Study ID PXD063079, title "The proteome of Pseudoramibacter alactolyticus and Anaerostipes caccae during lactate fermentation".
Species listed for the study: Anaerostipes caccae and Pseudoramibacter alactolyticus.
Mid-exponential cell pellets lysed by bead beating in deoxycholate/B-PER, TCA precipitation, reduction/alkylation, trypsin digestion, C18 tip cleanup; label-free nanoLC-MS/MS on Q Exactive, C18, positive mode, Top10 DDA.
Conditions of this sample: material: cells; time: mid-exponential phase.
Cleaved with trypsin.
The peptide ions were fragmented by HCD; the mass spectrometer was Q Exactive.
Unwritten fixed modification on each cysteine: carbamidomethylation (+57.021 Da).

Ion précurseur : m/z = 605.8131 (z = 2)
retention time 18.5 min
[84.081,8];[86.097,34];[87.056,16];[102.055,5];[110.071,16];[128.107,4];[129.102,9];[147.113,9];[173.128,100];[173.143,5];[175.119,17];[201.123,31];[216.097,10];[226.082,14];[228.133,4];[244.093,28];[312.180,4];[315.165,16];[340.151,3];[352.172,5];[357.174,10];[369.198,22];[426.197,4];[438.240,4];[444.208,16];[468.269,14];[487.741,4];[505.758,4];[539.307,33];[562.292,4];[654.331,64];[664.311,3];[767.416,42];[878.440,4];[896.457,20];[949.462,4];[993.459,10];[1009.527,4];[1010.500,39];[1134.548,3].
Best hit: SLNEIDAVGHR
Chance of being right: 99%
Not ruled out: none
Calculated mass: 1209.6102 Da
Intensity explained: 91%
Bonds covered: 10 of 10
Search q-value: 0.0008
Neutral mass: 1209.612 Da
Labelled peaks: 175.119 = y1, 312.180 = y2, 369.198 = y3, 468.269 = y4, 539.307 = y5, 654.331 = y6, 767.416 = y7, 896.457 = y8, 1010.500 = y9, 505.758 = y9++, 562.292 = y10++, 201.123 = b2, 315.165 = b3, 444.208 = b4, 352.172 = y3-NH3, 878.440 = y8-H2O, 993.459 = y9-NH3, 426.197 = b4-H2O, 173.128 = a2, 216.097 = int NE-CO, 226.082 = int NE-H2O, 228.133 = int LN, 244.093 = int NE, 357.174 = int LNE, 86.097 = L/I immonium, 87.056 = N immonium, 102.055 = E immonium, 110.071 = H immonium